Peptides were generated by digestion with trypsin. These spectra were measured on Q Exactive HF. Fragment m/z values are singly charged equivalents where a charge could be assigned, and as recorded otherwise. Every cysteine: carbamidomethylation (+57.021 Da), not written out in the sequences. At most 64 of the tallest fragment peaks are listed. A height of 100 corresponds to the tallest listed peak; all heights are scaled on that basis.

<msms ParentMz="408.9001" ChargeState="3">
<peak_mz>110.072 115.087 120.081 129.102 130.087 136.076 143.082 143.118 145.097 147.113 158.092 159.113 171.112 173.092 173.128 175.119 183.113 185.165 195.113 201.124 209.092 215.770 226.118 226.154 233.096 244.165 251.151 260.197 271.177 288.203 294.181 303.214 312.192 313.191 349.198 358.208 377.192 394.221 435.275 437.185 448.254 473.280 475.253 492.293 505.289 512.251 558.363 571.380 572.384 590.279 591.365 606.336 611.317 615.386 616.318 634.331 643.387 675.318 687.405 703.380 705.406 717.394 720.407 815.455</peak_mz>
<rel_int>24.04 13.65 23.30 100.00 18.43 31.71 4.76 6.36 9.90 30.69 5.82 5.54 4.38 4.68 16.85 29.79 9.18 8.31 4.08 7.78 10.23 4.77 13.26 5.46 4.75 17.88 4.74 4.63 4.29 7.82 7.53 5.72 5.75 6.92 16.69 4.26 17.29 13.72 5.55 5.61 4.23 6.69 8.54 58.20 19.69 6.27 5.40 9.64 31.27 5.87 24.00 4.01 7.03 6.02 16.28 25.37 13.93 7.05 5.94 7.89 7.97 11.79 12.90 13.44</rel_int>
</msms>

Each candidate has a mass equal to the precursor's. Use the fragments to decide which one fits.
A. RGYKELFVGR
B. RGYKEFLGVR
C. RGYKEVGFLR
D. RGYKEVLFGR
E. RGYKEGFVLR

C, which is RGYKEVGFLR. The b and y ions that match come to 6 for A, 6 for B, 9 for C, 7 for D and 7 for E.

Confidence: very high
Marked peaks:
120.081: immonium F
136.076: immonium Y
158.092: y1-NH3
175.119: y1
271.177: y2-NH3
288.203: y2
349.198: a3
377.192: b3
435.275: y3
492.293: y4
505.289: b4
591.365: y5
606.336: a5
616.318: b5-H2O
634.331: b5
703.380: y6-NH3
720.407: y6